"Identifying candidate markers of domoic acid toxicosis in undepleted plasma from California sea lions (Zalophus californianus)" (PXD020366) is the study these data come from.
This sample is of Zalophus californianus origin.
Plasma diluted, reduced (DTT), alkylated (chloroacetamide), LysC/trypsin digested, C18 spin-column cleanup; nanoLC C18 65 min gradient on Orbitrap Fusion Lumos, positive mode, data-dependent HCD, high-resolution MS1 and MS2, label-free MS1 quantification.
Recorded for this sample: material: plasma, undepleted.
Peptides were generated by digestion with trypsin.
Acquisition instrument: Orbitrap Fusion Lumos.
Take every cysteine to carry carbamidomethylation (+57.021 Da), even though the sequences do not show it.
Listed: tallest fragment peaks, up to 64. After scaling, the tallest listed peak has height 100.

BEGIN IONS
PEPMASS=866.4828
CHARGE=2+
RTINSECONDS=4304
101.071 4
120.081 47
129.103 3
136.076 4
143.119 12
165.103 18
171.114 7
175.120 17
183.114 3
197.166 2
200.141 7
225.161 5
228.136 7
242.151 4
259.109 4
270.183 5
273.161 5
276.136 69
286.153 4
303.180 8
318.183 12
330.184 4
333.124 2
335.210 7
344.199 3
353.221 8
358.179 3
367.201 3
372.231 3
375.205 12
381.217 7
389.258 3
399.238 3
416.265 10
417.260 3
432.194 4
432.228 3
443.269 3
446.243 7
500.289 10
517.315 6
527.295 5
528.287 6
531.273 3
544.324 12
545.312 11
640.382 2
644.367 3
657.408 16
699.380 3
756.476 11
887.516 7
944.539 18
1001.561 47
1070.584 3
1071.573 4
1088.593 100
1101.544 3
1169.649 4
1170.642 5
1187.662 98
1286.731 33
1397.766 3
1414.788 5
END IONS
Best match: GIFQVVSGGMVLQLQR
Confidence: 99%
Modified residues: none
Calculated monoisotopic mass: 1730.9502 Da
Precursor error: +0.5 ppm
Intensity explained: 84%
Cleavages seen: 14 of 15
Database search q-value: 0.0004
Protein match: Complement C1q subcomponent subunit A (C1QA, A0A6P9F829)
Protein's organism: Zalophus californianus
Order not fixed by the main ion series: G1-I2
Assignments: 175.120 [y1], 303.180 [y2], 416.265 [y3], 544.324 [y4], 657.408 [y5], 756.476 [y6], 887.516 [y7], 944.539 [y8], 1001.561 [y9], 1088.593 [y10], 1187.662 [y11], 1286.731 [y12], 1414.788 [y13], 171.114 [b2], 318.183 [b3], 446.243 [b4], 545.312 [b5], 286.153 [y2-17], 399.238 [y3-17], 640.382 [y5-17], 1070.584 [y10-18], 1071.573 [y10-17], 1169.649 [y11-18], 1397.766 [y13-17], 699.380 [y13-17^2], 527.295 [b5-18], 528.287 [b5-17], 1170.642 [b12-18], 143.119 [a2], 517.315 [a5], 200.141 [internal QV-28], 228.136 [internal QV], 242.151 [internal LQ], 276.136 [internal FQ], 333.124 [internal SGGM], 344.199 [internal MVL], 375.205 [internal FQV], 101.071 [immonium Q], 120.081 [immonium F]